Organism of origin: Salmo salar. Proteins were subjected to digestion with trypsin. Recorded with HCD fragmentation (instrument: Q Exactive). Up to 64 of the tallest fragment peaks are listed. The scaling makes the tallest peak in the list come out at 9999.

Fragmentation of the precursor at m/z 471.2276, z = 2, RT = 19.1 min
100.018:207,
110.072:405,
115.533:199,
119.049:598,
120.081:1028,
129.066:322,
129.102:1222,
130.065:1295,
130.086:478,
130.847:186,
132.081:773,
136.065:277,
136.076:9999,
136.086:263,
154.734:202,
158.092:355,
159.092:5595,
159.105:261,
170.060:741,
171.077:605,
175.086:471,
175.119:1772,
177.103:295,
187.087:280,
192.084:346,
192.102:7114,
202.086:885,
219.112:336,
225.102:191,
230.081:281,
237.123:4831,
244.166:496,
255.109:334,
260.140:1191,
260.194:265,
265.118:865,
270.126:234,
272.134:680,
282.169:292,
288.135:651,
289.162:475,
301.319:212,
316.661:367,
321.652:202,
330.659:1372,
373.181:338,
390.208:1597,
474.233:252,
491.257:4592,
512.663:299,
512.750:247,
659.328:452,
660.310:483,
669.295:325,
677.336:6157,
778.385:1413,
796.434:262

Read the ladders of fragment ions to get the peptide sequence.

The uncharged mass of the precursor at m/z 471.2276 (2+) is 940.441 Da.

Series: y; read from: C-terminus; start: water plus a proton (19.018):
y1 175.119: +156.101 = R
y2 289.162: +114.043 = N
y3 390.208: +101.046 = T
y4 491.257: +101.049 = T
y5 677.336: +186.079 = W
y6 778.385: +101.049 = T
The last y ion falls 163.06 short of MH+, which corresponds to Y

The assignment is YTWTTNR, and calculation gives its mass as 940.440 Da.

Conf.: almost certain
Annotation:
136.076,immonium Y
158.092,y1-NH3
159.092,immonium W
175.119,y1
237.123,a2
260.140,TW-CO internal
265.118,b2
270.126,TW-H2O internal
272.134,y2-NH3
288.135,TW internal
289.162,y2
330.659,y5-NH3^2+
373.181,y3-NH3
390.208,y3
474.233,y4-NH3
491.257,y4
659.328,y5-H2O
660.310,y5-NH3
677.336,y5
778.385,y6